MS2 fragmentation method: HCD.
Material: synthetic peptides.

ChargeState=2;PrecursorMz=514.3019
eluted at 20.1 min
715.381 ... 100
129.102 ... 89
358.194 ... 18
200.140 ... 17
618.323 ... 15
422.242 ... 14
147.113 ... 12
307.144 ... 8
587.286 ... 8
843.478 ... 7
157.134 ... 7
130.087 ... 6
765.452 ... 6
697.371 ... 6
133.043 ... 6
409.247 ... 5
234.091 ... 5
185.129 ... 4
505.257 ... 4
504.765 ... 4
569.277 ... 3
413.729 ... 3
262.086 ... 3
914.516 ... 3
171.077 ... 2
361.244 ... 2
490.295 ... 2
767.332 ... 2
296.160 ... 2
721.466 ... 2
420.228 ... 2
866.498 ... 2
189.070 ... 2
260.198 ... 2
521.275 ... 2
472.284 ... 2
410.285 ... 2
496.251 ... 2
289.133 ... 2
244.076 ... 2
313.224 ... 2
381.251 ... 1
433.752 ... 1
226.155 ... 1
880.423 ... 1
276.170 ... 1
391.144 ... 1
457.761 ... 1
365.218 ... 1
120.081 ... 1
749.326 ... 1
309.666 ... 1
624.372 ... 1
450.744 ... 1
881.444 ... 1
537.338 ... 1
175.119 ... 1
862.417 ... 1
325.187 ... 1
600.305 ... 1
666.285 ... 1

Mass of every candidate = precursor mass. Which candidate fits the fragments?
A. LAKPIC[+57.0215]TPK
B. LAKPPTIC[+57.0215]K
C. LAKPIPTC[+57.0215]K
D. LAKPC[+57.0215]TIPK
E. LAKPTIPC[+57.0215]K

(B)
The number of matched b and y ions is 11 for A, 15 for B, 13 for C, 11 for D and 13 for E.

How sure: 99%
Interpreted peaks:
ion	m/z
y1-H2O	129.102
y1-NH3	130.087
imm(C(cam))	133.043
y1	147.113
a2	157.134
b2	185.129
internal AK	200.140
internal KP	226.155
y2-H2O	289.133
internal PPT	296.160
y2	307.144
y5++	309.666
b3	313.224
y6++	358.194
internal PPTI	409.247
y7-NH3++	413.729
y3	420.228
y7++	422.242
y8++	457.761
y4	521.275
internal PPTIC[+57.0215]	569.277
y5	618.323
y6-H2O	697.371
y6	715.381
b7	721.466
y7	843.478
y8	914.516